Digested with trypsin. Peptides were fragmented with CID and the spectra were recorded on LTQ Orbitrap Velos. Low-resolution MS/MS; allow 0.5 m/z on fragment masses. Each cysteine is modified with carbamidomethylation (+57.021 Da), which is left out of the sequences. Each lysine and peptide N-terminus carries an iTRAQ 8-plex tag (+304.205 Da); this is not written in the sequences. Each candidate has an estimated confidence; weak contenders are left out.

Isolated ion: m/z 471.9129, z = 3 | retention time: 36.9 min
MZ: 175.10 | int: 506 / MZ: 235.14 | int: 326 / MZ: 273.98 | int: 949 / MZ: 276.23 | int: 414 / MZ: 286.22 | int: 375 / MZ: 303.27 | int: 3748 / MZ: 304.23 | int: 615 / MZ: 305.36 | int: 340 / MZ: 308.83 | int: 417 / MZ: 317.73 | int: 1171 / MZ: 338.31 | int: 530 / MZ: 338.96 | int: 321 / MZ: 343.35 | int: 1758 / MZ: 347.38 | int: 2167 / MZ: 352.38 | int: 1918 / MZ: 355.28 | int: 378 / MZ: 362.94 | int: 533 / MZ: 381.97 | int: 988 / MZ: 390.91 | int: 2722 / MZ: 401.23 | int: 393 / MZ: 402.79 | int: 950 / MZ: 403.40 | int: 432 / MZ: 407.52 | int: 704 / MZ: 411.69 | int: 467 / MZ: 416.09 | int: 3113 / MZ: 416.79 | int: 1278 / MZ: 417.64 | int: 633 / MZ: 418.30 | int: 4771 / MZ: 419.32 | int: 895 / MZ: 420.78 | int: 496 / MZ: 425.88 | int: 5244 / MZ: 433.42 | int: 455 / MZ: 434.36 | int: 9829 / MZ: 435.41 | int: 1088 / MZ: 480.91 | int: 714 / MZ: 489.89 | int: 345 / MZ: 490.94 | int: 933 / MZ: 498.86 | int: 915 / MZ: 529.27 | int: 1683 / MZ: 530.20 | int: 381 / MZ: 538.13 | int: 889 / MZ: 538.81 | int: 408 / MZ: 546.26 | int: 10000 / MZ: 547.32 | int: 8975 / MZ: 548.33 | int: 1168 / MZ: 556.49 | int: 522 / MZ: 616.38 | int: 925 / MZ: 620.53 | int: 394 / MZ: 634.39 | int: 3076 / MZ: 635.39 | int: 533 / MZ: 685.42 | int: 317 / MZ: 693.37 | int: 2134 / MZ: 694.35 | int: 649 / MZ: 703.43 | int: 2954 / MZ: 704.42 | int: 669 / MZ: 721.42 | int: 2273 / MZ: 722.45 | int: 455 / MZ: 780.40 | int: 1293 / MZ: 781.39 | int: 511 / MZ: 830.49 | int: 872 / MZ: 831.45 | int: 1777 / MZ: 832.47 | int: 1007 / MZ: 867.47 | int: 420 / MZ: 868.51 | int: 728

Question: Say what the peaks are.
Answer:
  175.10 y1
  273.98 y4++
  286.22 y2-NH3
  303.27 y2
  317.73 b3++
  347.38 y5++
  352.38 b4-H2O++
  390.91 y6++
  401.23 y3-NH3
  418.30 y3
  419.32 y3 13C
  434.36 y7++ or b1
  490.94 y8++
  498.86 b6++
  529.27 y4-NH3 or b2-H2O
  546.26 y4
  556.49 b7++
  616.38 b3-H2O
  620.53 b8++
  634.39 b3
  635.39 b3 13C
  693.37 y5
  694.35 y5 13C
  703.43 b4-H2O
  704.42 b4-H2O 13C
  721.42 b4
  722.45 b4 13C
  780.40 y6
  781.39 y6 13C
  867.47 y7
  868.51 b5

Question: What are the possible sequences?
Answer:
#1 ELSSFQDQR, 0.99

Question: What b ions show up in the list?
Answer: b3, b4, b5, b6, b7 and b8.

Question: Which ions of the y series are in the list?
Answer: y1, y2, y3, y4, y5, y6, y7 and y8.